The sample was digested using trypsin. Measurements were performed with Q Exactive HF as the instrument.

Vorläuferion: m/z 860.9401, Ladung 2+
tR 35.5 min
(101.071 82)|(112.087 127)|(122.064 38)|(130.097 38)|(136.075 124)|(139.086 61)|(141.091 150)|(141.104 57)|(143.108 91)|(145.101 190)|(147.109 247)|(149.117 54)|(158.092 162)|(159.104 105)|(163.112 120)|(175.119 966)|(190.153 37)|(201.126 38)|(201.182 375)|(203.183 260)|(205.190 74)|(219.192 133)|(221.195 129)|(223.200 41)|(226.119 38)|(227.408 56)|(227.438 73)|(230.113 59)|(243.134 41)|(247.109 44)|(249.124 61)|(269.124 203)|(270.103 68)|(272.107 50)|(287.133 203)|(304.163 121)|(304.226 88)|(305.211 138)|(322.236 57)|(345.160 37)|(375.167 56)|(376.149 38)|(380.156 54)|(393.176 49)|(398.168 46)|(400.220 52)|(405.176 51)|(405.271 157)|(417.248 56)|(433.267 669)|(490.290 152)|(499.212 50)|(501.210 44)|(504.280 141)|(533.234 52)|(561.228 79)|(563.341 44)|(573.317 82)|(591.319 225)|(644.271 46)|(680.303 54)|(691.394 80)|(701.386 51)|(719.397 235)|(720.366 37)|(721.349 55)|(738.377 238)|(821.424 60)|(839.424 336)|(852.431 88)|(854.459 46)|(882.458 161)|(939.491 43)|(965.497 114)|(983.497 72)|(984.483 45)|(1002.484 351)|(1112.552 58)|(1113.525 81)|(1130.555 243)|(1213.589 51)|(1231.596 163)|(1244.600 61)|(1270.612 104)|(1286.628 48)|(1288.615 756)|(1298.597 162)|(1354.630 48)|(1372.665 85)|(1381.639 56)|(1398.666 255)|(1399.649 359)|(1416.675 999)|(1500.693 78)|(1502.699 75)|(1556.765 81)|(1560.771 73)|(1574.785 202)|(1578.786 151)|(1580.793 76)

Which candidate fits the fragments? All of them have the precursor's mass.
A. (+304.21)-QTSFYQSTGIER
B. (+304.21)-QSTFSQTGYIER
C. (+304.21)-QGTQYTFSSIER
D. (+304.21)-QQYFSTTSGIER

(+304.21)-QGTQYTFSSIER, candidate C.

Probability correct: 0.99
What each peak is: 101.071 immonium Q, 112.087 immonium R-NH3, 136.075 immonium Y, 158.092 y1-NH3, 175.119 y1, 230.113 int(TQ), 243.134 int(IE), 249.124 int(TF), 287.133 y2-NH3, 304.163 y2, 305.211 whole tag, 375.167 int(TQY-H2O), 393.176 int(TQY), 400.220 y3-NH3, 405.271 a1, 417.248 y3, 433.267 b1, 490.290 b2, 504.280 y4, 563.341 a3, 591.319 y5, 701.386 b4-H2O, 719.397 b4, 720.366 y6-H2O, 721.349 y6-NH3, 738.377 y6, 821.424 y7-H2O, 839.424 y7, 852.431 precursor-NH3^2, 882.458 b5, 965.497 b6-H2O, 983.497 b6, 984.483 y8-H2O, 1002.484 y8, 1112.552 b7-H2O, 1113.525 y9-NH3, 1130.555 y9, 1213.589 y10-H2O, 1231.596 y10, 1270.612 y11-H2O, 1286.628 b9-H2O, 1288.615 y11